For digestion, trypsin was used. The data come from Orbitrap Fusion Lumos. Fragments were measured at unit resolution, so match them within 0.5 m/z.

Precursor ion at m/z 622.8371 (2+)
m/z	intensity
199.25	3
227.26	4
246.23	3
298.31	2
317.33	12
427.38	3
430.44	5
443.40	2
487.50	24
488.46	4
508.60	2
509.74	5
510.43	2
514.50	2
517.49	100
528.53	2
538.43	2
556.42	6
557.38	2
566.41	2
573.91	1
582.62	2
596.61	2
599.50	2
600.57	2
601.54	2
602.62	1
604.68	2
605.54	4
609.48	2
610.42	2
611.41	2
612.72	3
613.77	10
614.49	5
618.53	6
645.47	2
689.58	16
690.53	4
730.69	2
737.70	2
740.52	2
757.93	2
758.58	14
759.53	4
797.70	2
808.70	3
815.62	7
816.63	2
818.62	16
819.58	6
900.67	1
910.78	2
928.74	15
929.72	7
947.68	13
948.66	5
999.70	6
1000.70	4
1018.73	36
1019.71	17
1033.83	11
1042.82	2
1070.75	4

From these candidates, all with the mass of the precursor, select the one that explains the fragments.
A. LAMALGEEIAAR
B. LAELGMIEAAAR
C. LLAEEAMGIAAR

LLAEEAMGIAAR, candidate C. Matched b and y ions by option: 10 for A, 9 for B and 20 for C.

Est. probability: 0.99
Peaks accounted for:
b2	227.26
y2	246.23
b3	298.31
y3	317.33
b4	427.38
y4	430.44
y5	487.50
y5 iso1	488.46
b5-H2O	538.43
b5	556.42
b5 iso1	557.38
y6-NH3	601.54
b6-H2O	609.48
p-H2O^2	613.77
y6	618.53
y7	689.58
y7 iso1	690.53
b7-H2O	740.52
b7	758.58
b7 iso1	759.53
b8	815.62
b8 iso1	816.63
y8	818.62
y8 iso1	819.58
b9	928.74
y9	947.68
y9 iso1	948.66
b10	999.70
y10	1018.73
y10 iso1	1019.71
b11	1070.75